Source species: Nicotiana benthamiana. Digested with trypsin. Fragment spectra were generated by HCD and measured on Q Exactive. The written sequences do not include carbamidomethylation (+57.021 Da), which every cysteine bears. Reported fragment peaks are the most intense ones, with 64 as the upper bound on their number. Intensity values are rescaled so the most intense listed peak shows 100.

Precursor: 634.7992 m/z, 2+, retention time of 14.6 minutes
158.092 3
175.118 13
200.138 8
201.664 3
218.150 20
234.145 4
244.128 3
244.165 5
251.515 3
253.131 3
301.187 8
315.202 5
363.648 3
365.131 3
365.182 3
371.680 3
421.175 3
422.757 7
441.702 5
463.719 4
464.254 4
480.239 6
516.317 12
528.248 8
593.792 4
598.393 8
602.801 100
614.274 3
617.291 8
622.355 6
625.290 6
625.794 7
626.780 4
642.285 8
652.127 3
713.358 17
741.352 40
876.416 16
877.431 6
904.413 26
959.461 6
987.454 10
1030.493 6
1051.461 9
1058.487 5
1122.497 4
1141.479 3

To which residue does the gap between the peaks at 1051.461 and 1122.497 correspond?
gap=71.036; residue=alanine (A); residue mass=71.037

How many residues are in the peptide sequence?
10 residues in total.

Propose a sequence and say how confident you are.
[Acetyl]-AREENVYM[Oxidation]AK
Conf.: 99%

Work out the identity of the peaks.
200.138 y2-H2O+, 218.150 y2+, 253.131 b2-NH3+, 301.187 y3-CH4SO+, 365.182 y3+, 464.254 y4-CH4SO+, 528.248 b4+, 602.801 parent-CH4SO++, 625.794 parent-H2O++, 642.285 b5+, 713.358 a6+, 741.352 b6+, 876.416 a7+, 904.413 b7+, 987.454 b8-CH4SO+, 1051.461 b8+, 1058.487 b9-CH4SO+, 1122.497 b9+

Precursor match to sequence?
The calculated m/z equals 634.8006; accordingly, the error equals -2.2 ppm.